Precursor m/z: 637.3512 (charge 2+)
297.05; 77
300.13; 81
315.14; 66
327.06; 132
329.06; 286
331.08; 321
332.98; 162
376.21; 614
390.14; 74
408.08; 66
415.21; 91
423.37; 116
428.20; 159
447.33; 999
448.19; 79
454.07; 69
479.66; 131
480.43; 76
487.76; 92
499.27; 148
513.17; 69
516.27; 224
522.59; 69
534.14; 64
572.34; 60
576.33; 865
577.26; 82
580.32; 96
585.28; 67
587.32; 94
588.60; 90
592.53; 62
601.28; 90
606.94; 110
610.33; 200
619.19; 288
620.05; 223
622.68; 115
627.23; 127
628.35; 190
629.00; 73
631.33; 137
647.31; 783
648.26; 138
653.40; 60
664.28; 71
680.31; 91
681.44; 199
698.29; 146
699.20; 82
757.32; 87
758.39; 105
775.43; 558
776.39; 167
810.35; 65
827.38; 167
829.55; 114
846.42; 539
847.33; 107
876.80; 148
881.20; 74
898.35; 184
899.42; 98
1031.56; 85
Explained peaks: 300.13 -> b3 | 376.21 -> y1 | 428.20 -> b4 | 447.33 -> y2 | 448.19 -> y2 iso1 | 487.76 -> y7 2+ | 499.27 -> b5 | 516.27 -> y8 2+ | 576.33 -> y3 | 577.26 -> y3 iso1 | 610.33 -> b6-NH3 | 627.23 -> b6 | 628.35 -> prec-H2O 2+ | 647.31 -> y4 | 648.26 -> y4 iso1 | 680.31 -> b7-H2O | 698.29 -> b7 | 699.20 -> b7 iso1 | 758.39 -> y5-NH3 | 775.43 -> y5 | 776.39 -> y5 iso1 | 810.35 -> b8-NH3 | 827.38 -> b8 | 846.42 -> y6 | 847.33 -> y6 iso1 | 898.35 -> b9 | 899.42 -> b9 iso1 | 1031.56 -> y8
Assignment: LEGQAQAEAK[+229.1629]
Conf.: firm
PTMs: a TMT 6/10/11-plex tag on K10
Elemental formula: C51[13C]4H93N14[15N]O19
Theoretical neutral mass: 1272.6877 Da
Precursor mass error: +0.1 ppm
Share of listed intensity explained: 63%
Protein match: Pescadillo homolog (PES1, O00541)
Location: 250-259

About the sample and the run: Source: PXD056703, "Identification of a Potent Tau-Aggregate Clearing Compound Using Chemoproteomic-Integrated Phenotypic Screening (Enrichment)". The specimen is from Homo sapiens. Experimental condition: strain: SH-SY5Y; material: cell lysate; extract: streptavidin enrichment of probe-labelled proteins. The digestion used trypsin. Recorded with CID fragmentation (instrument: Orbitrap Fusion Lumos). Low-resolution MS/MS; allow 0.5 m/z on fragment masses.